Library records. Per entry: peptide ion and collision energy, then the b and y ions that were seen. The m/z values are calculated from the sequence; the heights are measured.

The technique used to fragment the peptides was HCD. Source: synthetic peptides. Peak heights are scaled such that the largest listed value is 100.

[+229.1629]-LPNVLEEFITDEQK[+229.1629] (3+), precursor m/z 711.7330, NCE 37
343.254 ; intensité 23 b1 | 376.276 ; intensité 56 y1 | 425.229 ; intensité 2 y5 2+ | 504.334 ; intensité 47 y2 | 554.350 ; intensité 35 b3
633.377 ; intensité 41 y3 | 653.418 ; intensité 100 b4 | 748.404 ; intensité 45 y4 | 766.502 ; intensité 55 b5 | 849.452 ; intensité 87 y5
895.545 ; intensité 38 b6 | 962.536 ; intensité 19 y6 | 1024.588 ; intensité 78 b7 | 1109.604 ; intensité 7 y7 | 1171.656 ; intensité 26 b8
1238.647 ; intensité 3 y8 | 1284.740 ; intensité 3 b9

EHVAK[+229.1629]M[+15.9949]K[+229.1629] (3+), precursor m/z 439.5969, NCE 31
267.109 ; intensité 72 b2 | 366.177 ; intensité 24 b3 | 376.276 ; intensité 39 y1 | 440.788 ; intensité 12 y3 2+ | 476.307 ; intensité 100 y4 2+
523.311 ; intensité 11 y2 | 525.841 ; intensité 63 y5 2+

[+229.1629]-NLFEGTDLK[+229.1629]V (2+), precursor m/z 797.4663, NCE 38
344.213 ; intensité 100 b1 | 457.297 ; intensité 73 b2 | 475.344 ; intensité 37 y2 | 588.428 ; intensité 92 y3 | 604.366 ; intensité 46 b3
703.455 ; intensité 13 y4 | 733.408 ; intensité 47 b4 | 738.927 ; intensité 29 b9 2+ | 790.430 ; intensité 12 b5 | 804.503 ; intensité 8 y5
861.524 ; intensité 39 y6 | 891.477 ; intensité 13 b6 | 990.567 ; intensité 24 y7 | 1006.504 ; intensité 65 b7 | 1119.588 ; intensité 14 b8
1137.635 ; intensité 34 y8 | 1250.719 ; intensité 12 y9

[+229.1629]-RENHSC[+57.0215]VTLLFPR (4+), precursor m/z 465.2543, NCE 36
175.119 ; intensité 36 y1 | 272.172 ; intensité 48 y2 | 315.182 ; intensité 10 b3 2+ | 338.498 ; intensité 13 b6 3+ | 383.712 ; intensité 26 b4 2+
419.240 ; intensité 61 y3 | 427.228 ; intensité 33 b5 2+ | 507.243 ; intensité 100 b6 2+ | 532.324 ; intensité 86 y4 | 556.777 ; intensité 25 b7 2+
607.301 ; intensité 27 b8 2+ | 645.408 ; intensité 42 y5 | 746.456 ; intensité 24 y6